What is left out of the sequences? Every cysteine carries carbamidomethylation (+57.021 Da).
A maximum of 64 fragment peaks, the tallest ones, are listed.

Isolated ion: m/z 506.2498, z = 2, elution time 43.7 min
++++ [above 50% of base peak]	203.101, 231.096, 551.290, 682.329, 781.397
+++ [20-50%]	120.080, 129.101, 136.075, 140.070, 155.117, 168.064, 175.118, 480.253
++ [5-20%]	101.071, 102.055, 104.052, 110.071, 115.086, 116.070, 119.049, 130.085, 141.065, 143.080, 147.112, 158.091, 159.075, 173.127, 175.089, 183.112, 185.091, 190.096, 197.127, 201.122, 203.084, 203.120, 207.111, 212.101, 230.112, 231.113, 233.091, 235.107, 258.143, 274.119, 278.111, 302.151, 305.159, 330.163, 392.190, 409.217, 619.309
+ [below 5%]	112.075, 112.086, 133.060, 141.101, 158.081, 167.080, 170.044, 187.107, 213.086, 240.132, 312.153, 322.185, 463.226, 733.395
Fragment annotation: y1 at 175.118 | y2 at 322.185 | y3 at 409.217 | y4 at 480.253 | y5 at 551.290 | y6 at 682.329 | y7 at 781.397 | b2 at 231.096 | b3 at 330.163 | y1-NH3 at 158.091 | y2-NH3 at 305.159 | y3-NH3 at 392.190 | y4-NH3 at 463.226 | b2-H2O at 213.086 | b3-H2O at 312.153 | a2 at 203.101 | internal AA-CO at 115.086 | internal AS-H2O at 141.065 | internal AA at 143.080 | internal AS at 159.075 | internal MA-CO at 175.089 | internal MA at 203.084 | internal VM-CO at 203.120 | internal SF-CO at 207.111 | internal AAS-H2O at 212.101 | internal AAS at 230.112 | internal VM at 231.113 | internal SF at 235.107 | internal MAA at 274.119 | internal VMA at 302.151 | Imm-E at 102.055 | Imm-M at 104.052 | Imm-R-NH3 at 112.086 | Imm-F at 120.080
Best match: TEVMAASFR
Confidence: confident
Mods: none
Formula: C43H70N12O14S
Theoretical neutral mass: 1010.4855 Da
Precursor mass error: -0.5 ppm
Bond coverage: 7 of 8
Protein: Transaldolase (bma-tald-1, A0A0K0IZT0)
Protein positions: 223-231
Measured neutral mass: 1010.485 Da

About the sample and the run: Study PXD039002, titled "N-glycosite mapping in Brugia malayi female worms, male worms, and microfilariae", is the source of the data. Material from Brugia malayi was analysed. The sample was digested using trypsin. Mass spectrometer: Q Exactive. Fragmentation method: HCD.